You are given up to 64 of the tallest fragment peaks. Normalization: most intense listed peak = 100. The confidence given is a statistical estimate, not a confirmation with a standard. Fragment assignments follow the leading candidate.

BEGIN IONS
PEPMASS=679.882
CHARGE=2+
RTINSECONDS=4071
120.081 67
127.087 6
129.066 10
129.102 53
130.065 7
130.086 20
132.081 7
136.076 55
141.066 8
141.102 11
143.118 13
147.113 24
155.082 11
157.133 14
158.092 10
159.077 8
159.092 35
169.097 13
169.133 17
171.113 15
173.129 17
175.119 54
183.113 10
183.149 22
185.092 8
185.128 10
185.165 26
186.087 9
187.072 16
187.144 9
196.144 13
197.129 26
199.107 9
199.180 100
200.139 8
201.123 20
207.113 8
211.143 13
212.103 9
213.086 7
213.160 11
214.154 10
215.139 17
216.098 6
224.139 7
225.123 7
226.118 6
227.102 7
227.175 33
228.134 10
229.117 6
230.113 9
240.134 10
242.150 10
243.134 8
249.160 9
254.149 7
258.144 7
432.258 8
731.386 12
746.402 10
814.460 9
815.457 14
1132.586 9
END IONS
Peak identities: y1-H2O (129.102), y1-NH3 (130.086), y1 (147.113), a2 (199.180), b2 (227.175), y2-H2O (258.144), y6 (746.402), y10 (1132.586)
Leading candidate: LIADSITQQLEK, probability 55%
Observed mass: 1357.749 Da

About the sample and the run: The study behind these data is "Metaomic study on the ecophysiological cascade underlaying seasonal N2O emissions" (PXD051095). Experimental condition: organism: wastewater treatment plant microbial community; extract: total protein, tryptic peptides. The enzyme used for digestion was trypsin. Tandem mass spectra were obtained on Q Exactive Plus by means of HCD fragmentation.